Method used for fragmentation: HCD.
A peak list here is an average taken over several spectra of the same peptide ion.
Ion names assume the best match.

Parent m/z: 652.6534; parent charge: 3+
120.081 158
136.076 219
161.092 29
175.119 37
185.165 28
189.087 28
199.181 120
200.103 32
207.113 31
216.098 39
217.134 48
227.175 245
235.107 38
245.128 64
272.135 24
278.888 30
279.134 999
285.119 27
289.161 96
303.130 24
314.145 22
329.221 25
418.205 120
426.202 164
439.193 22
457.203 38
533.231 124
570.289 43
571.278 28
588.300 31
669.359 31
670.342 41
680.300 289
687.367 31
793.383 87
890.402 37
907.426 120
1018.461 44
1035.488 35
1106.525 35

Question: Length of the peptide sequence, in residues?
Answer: The peptide is 17 residues long.

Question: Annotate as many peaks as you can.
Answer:
  175.119 y1
  289.161 y2
  418.205 y3
  533.231 y4
  680.300 y5
  793.383 y6
  907.426 y7
  1035.488 y8
  1106.525 y9
  189.087 b2
  303.130 b3
  588.300 b6
  687.367 b7
  272.135 y2-17
  890.402 y7-17
  1018.461 y8-17
  285.119 b3-18
  457.203 b5-18
  570.289 b6-18
  571.278 b6-17
  669.359 b7-18
  670.342 b7-17
  161.092 a2
  200.103 int AQ
  207.113 int YA-28
  216.098 int NT
  235.107 int YA
  314.145 int AQN
  120.081 immonium F
  136.076 immonium Y

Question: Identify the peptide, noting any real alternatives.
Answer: TSNTALVYAQNLFDENR (prob. 99%)

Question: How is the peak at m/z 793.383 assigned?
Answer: The m/z 793.383 peak is y6, meaning the last 6 residues (LFDENR), charge 1+.

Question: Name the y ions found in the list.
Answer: y1, y2, y3, y4, y5, y6, y7, y8 and y9.

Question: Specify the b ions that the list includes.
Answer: b2, b3, b6 and b7.